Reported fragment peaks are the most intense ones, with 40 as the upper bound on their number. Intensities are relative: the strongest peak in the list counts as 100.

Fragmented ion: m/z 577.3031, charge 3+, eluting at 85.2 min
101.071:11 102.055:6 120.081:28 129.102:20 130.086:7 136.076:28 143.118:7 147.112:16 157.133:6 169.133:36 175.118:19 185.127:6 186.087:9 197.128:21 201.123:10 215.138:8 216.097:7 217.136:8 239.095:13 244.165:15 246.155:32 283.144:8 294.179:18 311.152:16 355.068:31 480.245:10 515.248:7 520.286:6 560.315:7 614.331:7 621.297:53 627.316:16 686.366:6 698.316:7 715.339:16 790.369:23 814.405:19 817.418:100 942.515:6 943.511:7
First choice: LMGDLGQVVPVPYDAR (high, 90%)
Modified residues: none
Theoretical neutral mass: 1728.8869 Da
Mass error: +0.3 ppm
Bonds covered: 6 of 15
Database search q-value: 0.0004
Stretches of unproven order: L1-Q7, P10-V11, P12-D14
Marked peaks:
817.418	y7
621.297	y5
169.133	internal-VP-28
246.155	y2
136.076	immonium Y
197.128	internal-VP
175.118	y1
814.405	b8
294.179	internal-PVP
311.152	y5^2+
715.339	b7
101.071	immonium Q
186.087	internal-GQ
217.136	a2
698.316	b7-17

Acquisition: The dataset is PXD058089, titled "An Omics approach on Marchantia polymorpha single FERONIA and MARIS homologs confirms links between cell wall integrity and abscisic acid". Biological source: Marchantia polymorpha. Sample conditions: run type: fraction series; material: thallus with rhizoids; pooled conditions: Tak-1, Tak-2, Mpfer-1, Mpmri-1; extract: strong cation exchange fractionation; fraction: SCX fraction 6. Proteins were proteolysed with trypsin. MS/MS on Q Exactive Plus, fragmentation by HCD.